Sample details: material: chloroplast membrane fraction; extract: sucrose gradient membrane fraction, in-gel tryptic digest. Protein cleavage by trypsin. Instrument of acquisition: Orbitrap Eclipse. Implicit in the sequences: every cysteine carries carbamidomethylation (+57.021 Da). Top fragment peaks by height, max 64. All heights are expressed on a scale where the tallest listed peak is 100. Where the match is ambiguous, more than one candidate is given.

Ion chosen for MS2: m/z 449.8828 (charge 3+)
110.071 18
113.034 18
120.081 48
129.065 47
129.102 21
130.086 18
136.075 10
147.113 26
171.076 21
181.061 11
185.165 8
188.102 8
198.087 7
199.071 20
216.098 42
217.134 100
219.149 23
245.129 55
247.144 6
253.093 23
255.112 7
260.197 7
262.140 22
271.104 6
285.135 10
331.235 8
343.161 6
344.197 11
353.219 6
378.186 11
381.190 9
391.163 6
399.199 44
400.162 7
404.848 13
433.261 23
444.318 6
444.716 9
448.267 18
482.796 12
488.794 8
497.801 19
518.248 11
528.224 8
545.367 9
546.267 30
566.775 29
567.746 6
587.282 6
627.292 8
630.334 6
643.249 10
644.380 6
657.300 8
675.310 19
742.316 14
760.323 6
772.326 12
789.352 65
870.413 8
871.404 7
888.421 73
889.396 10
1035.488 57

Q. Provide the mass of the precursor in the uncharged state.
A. Using (m/z − 1.00728) × 3, the mass is 1346.627 Da.

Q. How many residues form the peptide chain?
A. It contains 11 residues.

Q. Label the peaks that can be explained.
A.
y1 147.113
y2 262.140
y3 399.199
y4 546.267
y5 675.310
y6 789.352
y7 888.421
y7++ 444.716
y8 1035.488
y8++ 518.248
y9++ 566.775
y9+++ 378.186
b2 216.098
y1-H2O 129.102
y1-NH3 130.086
y3-H2O 381.190
y5-H2O 657.300
y6-NH3 772.326
y7-H2O 870.413
b2-H2O 198.087
b2-NH3 199.071
a2 188.102
int. PF-CO 217.134
int. FV-CO 219.149
int. PF 245.129
int. FV 247.144
int. HD 253.093
int. FH 285.135
int. VNE 343.161
int. PFV 344.197
int. NEF 391.163
int. FHD 400.162
int. NEFH 528.224
int. PFVNE 587.282
imm H 110.071
imm F 120.081

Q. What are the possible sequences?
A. TNPFVNEFHDK
P(correct): 99%
Competing matches: none close